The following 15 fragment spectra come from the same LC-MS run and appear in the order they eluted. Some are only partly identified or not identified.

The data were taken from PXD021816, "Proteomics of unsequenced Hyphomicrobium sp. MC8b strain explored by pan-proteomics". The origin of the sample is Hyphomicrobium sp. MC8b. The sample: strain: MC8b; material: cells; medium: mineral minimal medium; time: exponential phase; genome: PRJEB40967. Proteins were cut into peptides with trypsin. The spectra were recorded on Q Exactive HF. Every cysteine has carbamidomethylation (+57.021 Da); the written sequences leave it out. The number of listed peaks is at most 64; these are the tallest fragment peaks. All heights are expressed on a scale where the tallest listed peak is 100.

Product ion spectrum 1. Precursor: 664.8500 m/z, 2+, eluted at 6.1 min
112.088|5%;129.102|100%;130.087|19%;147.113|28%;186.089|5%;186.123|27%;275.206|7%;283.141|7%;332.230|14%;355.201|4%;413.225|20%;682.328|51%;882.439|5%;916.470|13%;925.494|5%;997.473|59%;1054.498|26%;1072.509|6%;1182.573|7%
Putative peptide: ANARPGDISDGKK, very high, 99%
Mods: none
Bonds covered: 7 of 12
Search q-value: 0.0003
Observed mass: 1327.685 Da
Residues whose order the peaks leave open: A1-N2, A3-R4, P5-D7, I8-S9
Ion assignments: 112.09 Imm-R-NH3, 129.10 y1-H2O, 130.09 y1-NH3, 147.11 y1, 186.09 b2, 186.12 GK internal, 275.21 y2, 332.23 y3, 413.23 b4, 682.33 b7, 882.44 b9, 916.47 y9, 997.47 b10, 1054.50 b11, 1182.57 b12

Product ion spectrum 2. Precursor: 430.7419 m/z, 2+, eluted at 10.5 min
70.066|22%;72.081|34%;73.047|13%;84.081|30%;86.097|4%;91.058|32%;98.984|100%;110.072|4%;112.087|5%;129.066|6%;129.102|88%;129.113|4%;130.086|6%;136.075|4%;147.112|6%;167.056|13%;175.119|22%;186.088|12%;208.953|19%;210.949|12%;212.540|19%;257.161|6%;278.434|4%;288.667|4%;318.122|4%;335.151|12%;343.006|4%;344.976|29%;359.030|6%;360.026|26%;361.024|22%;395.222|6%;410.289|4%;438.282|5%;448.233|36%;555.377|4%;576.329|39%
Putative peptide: AGGVKLCR, very high, 99%
Mods: only the fixed ones
Bonds covered: 7 of 7
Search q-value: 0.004
Observed mass: 859.469 Da
Residues whose order the peaks leave open: none
Ion assignments: 72.08 Imm-V, 84.08 Imm-K-NH3, 86.10 Imm-L/I, 112.09 Imm-R-NH3, 129.07 b2, 129.11 Imm-R, 175.12 y1, 186.09 b3, 288.67 y4++, 318.12 y2-NH3, 335.15 y2, 395.22 y7++, 448.23 y3, 576.33 y4

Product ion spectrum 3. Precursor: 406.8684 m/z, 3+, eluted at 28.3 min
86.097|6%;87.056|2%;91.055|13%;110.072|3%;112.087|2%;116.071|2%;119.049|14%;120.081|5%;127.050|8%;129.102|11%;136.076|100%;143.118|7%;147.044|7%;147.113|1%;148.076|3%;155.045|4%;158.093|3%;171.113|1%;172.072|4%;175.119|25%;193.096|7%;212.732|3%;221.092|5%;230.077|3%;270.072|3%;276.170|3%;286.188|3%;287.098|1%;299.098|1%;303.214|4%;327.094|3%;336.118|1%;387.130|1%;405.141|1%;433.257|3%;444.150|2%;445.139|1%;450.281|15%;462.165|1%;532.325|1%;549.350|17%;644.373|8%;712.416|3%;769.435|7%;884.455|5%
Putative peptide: YGNDGYVFKR, very high, 99%
Mods: none
Bonds covered: 8 of 9
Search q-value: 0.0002
Observed mass: 1217.583 Da
Residues whose order the peaks leave open: Y1-G2
Ion assignments: 87.06 Imm-N, 112.09 Imm-R-NH3, 120.08 Imm-F, 136.08 Imm-Y, 158.09 y1-NH3, 172.07 GN internal, 175.12 y1, 193.10 a2, 221.09 b2, 230.08 ND internal, 276.17 FK internal, 286.19 y2-NH3, 287.10 GND internal, 303.21 y2, 336.12 DGY internal, 433.26 y3-NH3, 450.28 y3, 532.33 y4-NH3, 549.35 y4, 712.42 y5, 769.44 y6, 884.46 y7

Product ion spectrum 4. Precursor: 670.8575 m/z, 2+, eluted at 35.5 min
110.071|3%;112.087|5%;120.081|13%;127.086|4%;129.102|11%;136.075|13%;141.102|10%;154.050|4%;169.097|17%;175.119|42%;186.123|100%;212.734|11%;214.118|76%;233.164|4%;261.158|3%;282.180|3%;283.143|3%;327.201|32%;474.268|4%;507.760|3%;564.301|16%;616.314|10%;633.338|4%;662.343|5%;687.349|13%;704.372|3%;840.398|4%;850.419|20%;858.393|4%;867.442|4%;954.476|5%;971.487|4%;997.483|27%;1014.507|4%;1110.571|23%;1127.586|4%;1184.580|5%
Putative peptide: NVIFYATSNRR, low, 50%; NVLFYATSNRR, low, 50%
Leucine and isoleucine cannot be told apart here.
Observed mass: 1339.700 Da
Ion assignments under the best match: 112.09 Imm-R-NH3, 120.08 Imm-F, 136.08 Imm-Y, 175.12 y1, 186.12 a2, 214.12 b2, 233.16 IF-CO internal, 261.16 IF internal, 327.20 b3, 474.27 b4, 507.76 y8++, 564.30 y9++, 616.31 y5-NH3, 633.34 y5, 662.34 parent-NH3++, 687.35 y6-NH3, 704.37 y6, 850.42 y7-NH3, 867.44 y7, 997.48 y8-NH3, 1014.51 y8, 1110.57 y9-NH3, 1127.59 y9

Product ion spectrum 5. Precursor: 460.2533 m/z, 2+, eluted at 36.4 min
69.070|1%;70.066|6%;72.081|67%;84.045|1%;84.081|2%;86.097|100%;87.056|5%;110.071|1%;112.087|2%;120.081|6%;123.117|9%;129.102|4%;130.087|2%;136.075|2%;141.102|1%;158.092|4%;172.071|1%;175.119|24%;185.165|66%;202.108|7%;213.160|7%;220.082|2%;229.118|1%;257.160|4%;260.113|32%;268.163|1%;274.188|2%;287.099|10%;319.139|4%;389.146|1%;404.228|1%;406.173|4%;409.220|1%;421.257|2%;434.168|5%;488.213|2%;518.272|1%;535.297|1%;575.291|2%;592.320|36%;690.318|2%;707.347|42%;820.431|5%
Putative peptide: VIDGNFVR, very high, 99%
Mods: none
Bonds covered: 7 of 7
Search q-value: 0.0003
Observed mass: 918.492 Da
Residues whose order the peaks leave open: none
Ion assignments: 72.08 Imm-V, 86.10 Imm-L/I, 87.06 Imm-N, 112.09 Imm-R-NH3, 120.08 Imm-F, 158.09 y1-NH3, 172.07 GN internal, 175.12 y1, 185.17 a2, 213.16 b2, 229.12 ID internal, 257.16 y2-NH3, 274.19 y2, 287.10 DGN internal, 319.14 GNF internal, 404.23 y3-NH3, 421.26 y3, 434.17 DGNF internal, 518.27 y4-NH3, 535.30 y4, 575.29 y5-NH3, 592.32 y5, 690.32 y6-NH3, 707.35 y6, 820.43 y7

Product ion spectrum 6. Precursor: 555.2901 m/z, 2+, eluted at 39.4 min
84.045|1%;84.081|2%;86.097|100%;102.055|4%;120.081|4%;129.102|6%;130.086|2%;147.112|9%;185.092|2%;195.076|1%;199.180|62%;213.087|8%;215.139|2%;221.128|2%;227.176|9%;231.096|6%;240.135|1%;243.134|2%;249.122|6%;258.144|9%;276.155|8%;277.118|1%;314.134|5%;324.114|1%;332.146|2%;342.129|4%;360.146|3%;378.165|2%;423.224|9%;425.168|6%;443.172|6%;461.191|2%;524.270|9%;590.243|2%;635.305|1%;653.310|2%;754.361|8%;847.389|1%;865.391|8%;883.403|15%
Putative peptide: LIETETFEK, very high, 99%
Mods: none
Bonds covered: 7 of 8
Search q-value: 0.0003
Observed mass: 1108.566 Da
Residues whose order the peaks leave open: none
Ion assignments: 84.05 Imm-E-H2O, 84.08 Imm-K-NH3, 86.10 Imm-L/I, 102.06 Imm-E, 120.08 Imm-F, 129.10 y1-H2O, 130.09 y1-NH3, 147.11 y1, 199.18 a2, 213.09 ET-H2O internal, 215.14 IE-CO internal, 221.13 TF-CO internal, 227.18 b2, 231.10 ET internal, 243.13 IE internal, 249.12 TF internal, 258.14 y2-H2O, 276.16 y2, 277.12 FE internal, 314.13 TET-H2O internal, 332.15 TET internal, 378.17 ETF internal, 423.22 y3, 524.27 y4, 635.31 y5-H2O, 653.31 y5, 754.36 y6, 865.39 y7-H2O, 883.40 y7

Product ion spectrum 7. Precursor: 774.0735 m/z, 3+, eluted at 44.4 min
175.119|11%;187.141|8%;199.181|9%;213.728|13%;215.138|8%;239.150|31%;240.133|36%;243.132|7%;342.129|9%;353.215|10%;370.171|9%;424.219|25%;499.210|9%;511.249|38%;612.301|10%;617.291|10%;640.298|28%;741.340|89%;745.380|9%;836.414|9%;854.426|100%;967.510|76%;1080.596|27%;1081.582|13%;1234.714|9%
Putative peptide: QKIEKDPSNAELLITESGGYK, high, 90%
Mods: none
Bonds covered: 7 of 20
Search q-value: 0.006
Observed mass: 2319.199 Da
Residues whose order the peaks leave open: Q1-E11, G18-K21
Ion assignments: 215.14 IT internal, 239.15 b2-H2O, 240.13 b2-NH3, 243.13 IE internal, 353.22 b3-NH3, 370.17 PSNA internal, 424.22 y4, 511.25 y5, 612.30 b11-NH3++, 640.30 y6, 741.34 y7, 836.41 y8-H2O, 854.43 y8, 967.51 y9, 1080.60 y10

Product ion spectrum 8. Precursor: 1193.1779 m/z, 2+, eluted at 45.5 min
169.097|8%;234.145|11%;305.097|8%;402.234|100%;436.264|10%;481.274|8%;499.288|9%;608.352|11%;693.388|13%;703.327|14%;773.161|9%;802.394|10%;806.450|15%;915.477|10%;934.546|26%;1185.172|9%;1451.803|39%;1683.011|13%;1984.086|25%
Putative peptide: LQKEHGLKPGLAVVLVGEDPASK, high, 90%
Mods: none
Bonds covered: 8 of 22
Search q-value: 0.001
Observed mass: 2384.341 Da
Residues whose order the peaks leave open: L1-E4, H5-L7, P9-V14, G17-D19, P20-A21, S22-K23
Ion assignments: 169.10 PA internal, 234.15 y2, 402.23 y4, 436.26 HGLK internal, 481.27 b4-H2O, 499.29 b4, 703.33 y7, 802.39 y8, 806.45 b7, 915.48 y9, 934.55 b8, 1451.80 y15

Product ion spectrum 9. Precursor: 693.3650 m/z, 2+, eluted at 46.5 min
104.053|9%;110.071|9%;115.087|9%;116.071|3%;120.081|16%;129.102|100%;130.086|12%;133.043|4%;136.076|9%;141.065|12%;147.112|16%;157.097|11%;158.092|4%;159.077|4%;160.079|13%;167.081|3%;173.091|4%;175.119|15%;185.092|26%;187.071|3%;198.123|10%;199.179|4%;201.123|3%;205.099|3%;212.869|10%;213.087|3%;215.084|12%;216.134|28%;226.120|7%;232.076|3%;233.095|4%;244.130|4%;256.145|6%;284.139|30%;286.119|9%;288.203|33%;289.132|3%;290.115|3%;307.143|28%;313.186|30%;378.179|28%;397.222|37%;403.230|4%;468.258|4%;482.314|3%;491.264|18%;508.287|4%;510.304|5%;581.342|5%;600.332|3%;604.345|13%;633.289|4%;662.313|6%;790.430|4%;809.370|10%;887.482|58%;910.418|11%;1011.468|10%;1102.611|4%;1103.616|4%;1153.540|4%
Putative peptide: ADPSKPWLIACK, very high, 99%
Mods: only the fixed ones
Bonds covered: 10 of 11
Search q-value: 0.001
Observed mass: 1384.715 Da
Residues whose order the peaks leave open: A1-D2
Ion assignments: 129.10 y1-H2O, 130.09 y1-NH3, 133.04 Imm-C(cam), 147.11 y1, 159.08 a2, 187.07 b2, 289.13 y2-H2O, 290.12 y2-NH3, 307.14 y2, 313.19 PSK internal, 378.18 y3, 397.22 PWL internal, 491.26 y4, 508.29 y8++, 510.30 PWLI internal, 581.34 PWLIA internal, 600.33 y10++, 604.35 y5, 790.43 y6, 887.48 y7, 1102.61 y9, 1103.62 y9 13C

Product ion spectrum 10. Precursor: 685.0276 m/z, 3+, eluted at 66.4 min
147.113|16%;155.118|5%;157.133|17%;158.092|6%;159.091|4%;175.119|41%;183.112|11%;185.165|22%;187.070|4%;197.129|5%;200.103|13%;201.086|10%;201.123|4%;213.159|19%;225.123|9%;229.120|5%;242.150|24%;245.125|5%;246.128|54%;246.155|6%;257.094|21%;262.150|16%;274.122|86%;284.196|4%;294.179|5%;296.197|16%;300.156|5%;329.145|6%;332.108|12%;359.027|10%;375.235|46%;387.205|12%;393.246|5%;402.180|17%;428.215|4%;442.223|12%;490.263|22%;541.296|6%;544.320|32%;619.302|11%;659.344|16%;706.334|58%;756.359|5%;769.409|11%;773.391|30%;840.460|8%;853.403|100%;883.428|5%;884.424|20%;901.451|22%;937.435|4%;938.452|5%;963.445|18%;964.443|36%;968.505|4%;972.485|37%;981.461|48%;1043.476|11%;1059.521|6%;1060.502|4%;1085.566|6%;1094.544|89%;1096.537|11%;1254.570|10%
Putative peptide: LVAEQLDAQLAQNDANLAR, very high, 99%
Mods: none
Bonds covered: 13 of 18
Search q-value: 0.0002
Observed mass: 2052.061 Da
Residues whose order the peaks leave open: L1-V2, E4-Q5, L6-D7, A15-L17
Ion assignments: 158.09 y1-NH3, 175.12 y1, 185.17 a2, 213.16 b2, 246.16 y2, 284.20 b3, 300.16 VAE internal, 329.15 AEQ internal, 387.21 y7++, 428.22 VAEQ internal, 442.22 y8-H2O++, 541.30 b5, 544.32 y5, 659.34 y6, 756.36 y7-NH3, 769.41 b7, 773.39 y7, 840.46 b8, 883.43 y8-H2O, 884.42 y8-NH3, 901.45 y8, 968.51 b9, 972.49 y9, 1085.57 y10

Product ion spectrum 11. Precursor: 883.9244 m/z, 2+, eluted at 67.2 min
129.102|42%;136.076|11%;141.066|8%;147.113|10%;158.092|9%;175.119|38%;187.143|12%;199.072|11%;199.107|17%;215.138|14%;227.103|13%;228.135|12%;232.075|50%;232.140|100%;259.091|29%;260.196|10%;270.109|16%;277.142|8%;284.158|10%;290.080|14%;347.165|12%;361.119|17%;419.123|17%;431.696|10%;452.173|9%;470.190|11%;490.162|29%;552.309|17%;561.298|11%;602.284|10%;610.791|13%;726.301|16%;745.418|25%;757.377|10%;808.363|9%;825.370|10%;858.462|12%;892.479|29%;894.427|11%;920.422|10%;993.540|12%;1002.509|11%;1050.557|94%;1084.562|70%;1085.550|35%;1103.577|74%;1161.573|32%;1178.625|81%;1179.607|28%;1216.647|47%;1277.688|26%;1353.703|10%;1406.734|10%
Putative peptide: ACEEVQGTFALTIDGR, very high, 99%
Mods: only the fixed ones
Bonds covered: 12 of 15
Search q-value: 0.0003
Observed mass: 1765.834 Da
Residues whose order the peaks leave open: A1-C2, A10-L11, T12-I13
Ion assignments: 158.09 y1-NH3, 175.12 y1, 187.14 LT-CO internal, 215.14 LT internal, 228.14 VQ internal, 232.08 b2, 232.14 y2, 259.09 EE internal, 290.08 CE internal, 347.17 y3, 361.12 b3, 419.12 CEE internal, 490.16 b4, 561.30 y5, 745.42 y7, 892.48 y8, 993.54 y9, 1050.56 y10, 1161.57 y11-NH3, 1178.63 y11, 1277.69 y12, 1406.73 y13

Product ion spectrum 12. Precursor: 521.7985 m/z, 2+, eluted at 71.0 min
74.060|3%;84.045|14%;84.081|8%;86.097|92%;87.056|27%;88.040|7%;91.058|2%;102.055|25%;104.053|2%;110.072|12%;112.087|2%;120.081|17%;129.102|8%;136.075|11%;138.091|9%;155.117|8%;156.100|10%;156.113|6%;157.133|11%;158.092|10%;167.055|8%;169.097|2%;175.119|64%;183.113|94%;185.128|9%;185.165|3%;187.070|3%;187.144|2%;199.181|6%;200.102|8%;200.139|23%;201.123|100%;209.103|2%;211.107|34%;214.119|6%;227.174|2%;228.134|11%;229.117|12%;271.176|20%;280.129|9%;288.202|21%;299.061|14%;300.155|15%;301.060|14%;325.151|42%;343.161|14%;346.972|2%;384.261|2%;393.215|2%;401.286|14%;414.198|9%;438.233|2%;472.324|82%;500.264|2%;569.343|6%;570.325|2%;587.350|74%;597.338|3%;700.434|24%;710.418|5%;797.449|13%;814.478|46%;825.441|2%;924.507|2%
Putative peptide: EVNLDAILR, very high, 99%
Mods: none
Bonds covered: 7 of 8
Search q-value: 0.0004
Observed mass: 1041.582 Da
Residues whose order the peaks leave open: E1-V2
Ion assignments: 84.05 Imm-E-H2O, 86.10 Imm-L/I, 87.06 Imm-N, 88.04 Imm-D, 102.06 a1, 112.09 Imm-R-NH3, 157.13 AI-CO internal, 158.09 y1-NH3, 175.12 y1, 185.13 AI internal, 187.07 DA internal, 199.18 IL-CO internal, 200.14 NL-CO internal, 201.12 a2, 211.11 b2-H2O, 214.12 VN internal, 227.17 IL internal, 228.13 NL internal, 229.12 b2, 271.18 y2-NH3, 288.20 y2, 300.16 LDA internal, 325.15 b3-H2O, 343.16 b3, 384.26 y3-NH3, 401.29 y3, 414.20 NLDA internal, 438.23 b4-H2O, 472.32 y4, 569.34 y5-H2O, 570.33 y5-NH3, 587.35 y5, 700.43 y6, 797.45 y7-NH3, 814.48 y7

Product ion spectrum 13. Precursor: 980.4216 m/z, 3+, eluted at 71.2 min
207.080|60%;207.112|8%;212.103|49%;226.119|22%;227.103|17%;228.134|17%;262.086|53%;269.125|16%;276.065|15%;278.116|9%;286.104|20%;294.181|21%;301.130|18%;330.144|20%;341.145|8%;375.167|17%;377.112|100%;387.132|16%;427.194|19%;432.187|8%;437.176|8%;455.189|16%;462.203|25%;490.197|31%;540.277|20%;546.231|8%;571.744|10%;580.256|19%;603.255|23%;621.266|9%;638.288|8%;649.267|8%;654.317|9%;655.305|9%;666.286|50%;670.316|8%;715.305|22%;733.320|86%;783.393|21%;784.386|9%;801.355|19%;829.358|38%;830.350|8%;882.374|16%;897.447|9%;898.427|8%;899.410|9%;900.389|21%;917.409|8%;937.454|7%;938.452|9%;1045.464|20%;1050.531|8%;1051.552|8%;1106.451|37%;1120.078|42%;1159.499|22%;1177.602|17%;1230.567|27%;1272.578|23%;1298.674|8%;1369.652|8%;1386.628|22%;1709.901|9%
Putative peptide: TCDIKDPSQNINWTCPEGGGGPNYAGM, high, 90%
Mods: only the fixed ones
Bonds covered: 12 of 26
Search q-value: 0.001
Observed mass: 2938.243 Da
Residues whose order the peaks leave open: T1-C2, K5-D6, P7-S8, W13-C15, P16-Y24, G26-M27
Ion assignments: 207.08 y2, 212.10 PN internal, 227.10 PE internal, 228.13 NI internal, 262.09 b2, 269.13 GPN internal, 276.07 CD internal, 278.12 y3, 301.13 NW internal, 341.15 PEGG internal, 375.17 PNY internal, 377.11 b3, 387.13 CPE internal, 427.19 PSQN internal, 432.19 GPNY internal, 455.19 PEGGGG internal, 462.20 a4, 490.20 b4, 540.28 PSQNI internal, 571.74 b10-NH3++, 580.26 b10++, 654.32 PSQNIN internal, 715.31 b6-H2O, 733.32 b6, 917.41 b8, 1045.46 b9, 1106.45 y12, 1159.50 b10, 1272.58 b11, 1386.63 b12

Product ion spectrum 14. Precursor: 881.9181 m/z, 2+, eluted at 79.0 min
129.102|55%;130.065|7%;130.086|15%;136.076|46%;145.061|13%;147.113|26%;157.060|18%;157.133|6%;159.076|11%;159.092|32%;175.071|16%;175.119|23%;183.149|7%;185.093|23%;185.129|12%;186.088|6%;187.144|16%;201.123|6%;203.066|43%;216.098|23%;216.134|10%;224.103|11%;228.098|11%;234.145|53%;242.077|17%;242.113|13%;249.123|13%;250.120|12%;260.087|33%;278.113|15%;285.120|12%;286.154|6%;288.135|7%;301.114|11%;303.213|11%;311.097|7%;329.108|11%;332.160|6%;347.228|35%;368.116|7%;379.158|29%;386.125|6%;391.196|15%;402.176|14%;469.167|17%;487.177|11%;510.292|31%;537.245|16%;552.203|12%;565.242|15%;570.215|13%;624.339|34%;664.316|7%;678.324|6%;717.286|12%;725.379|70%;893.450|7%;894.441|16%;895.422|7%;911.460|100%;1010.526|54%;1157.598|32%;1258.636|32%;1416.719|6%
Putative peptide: SDGSGTTFVWTNYLSK, very high, 99%
Mods: none
Bonds covered: 13 of 15
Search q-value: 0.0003
Observed mass: 1761.822 Da
Residues whose order the peaks leave open: S1-D2, G5-T6
Ion assignments: 129.10 y1-H2O, 130.09 y1-NH3, 136.08 Imm-Y, 145.06 GS internal, 147.11 y1, 159.08 GT internal, 159.09 Imm-W, 175.07 a2, 201.12 LS internal, 203.07 b2, 216.10 TN internal, 216.13 y2-H2O, 234.15 y2, 242.08 b3-H2O, 249.12 TF internal, 250.12 NY-CO internal, 260.09 b3, 278.11 NY internal, 286.15 VW internal, 288.14 WT internal, 329.11 b4-H2O, 347.23 y3, 379.16 TNY internal, 391.20 NYL internal, 402.18 WTN internal, 487.18 b6-H2O, 510.29 y4, 565.24 WTNY internal, 624.34 y5, 725.38 y6, 893.45 y7-H2O, 894.44 y7-NH3, 911.46 y7, 1010.53 y8, 1157.60 y9, 1258.64 y10, 1416.72 y12

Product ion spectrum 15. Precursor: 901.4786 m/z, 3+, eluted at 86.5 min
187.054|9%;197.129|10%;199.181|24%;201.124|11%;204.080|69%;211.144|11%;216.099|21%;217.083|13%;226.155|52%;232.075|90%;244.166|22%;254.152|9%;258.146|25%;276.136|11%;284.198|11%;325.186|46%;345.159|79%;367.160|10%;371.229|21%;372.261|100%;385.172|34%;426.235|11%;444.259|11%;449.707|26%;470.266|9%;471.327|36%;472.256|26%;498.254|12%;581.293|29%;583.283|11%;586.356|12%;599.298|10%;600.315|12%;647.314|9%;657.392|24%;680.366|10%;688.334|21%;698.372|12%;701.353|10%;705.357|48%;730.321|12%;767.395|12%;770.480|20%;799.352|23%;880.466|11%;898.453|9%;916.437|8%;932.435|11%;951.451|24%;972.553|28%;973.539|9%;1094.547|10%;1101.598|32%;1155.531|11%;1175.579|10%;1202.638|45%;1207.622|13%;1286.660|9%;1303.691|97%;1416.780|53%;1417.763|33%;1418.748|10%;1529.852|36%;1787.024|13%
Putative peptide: CALQDAASVSGLLITTEAMIADVPKK, very high, 98%
Mods: only the fixed ones
Bonds covered: 15 of 25
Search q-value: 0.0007
Observed mass: 2701.414 Da
Residues whose order the peaks leave open: C1-A2, Q4-A7, S8-V9, S10-L12, A18-M19, P24-K26
Ion assignments: 197.13 VP internal, 204.08 a2, 226.16 PK internal, 232.08 b2, 258.15 ASV internal, 284.20 GLL internal, 345.16 b3, 371.23 SGLL internal, 372.26 y3, 471.33 y4, 586.36 y5, 657.39 y6, 730.32 b7, 770.48 y7, 799.35 b8-H2O, 972.55 y9, 1101.60 y10, 1155.53 b12-H2O, 1202.64 y11, 1286.66 b13, 1303.69 y12, 1416.78 y13, 1529.85 y14, 1787.02 y17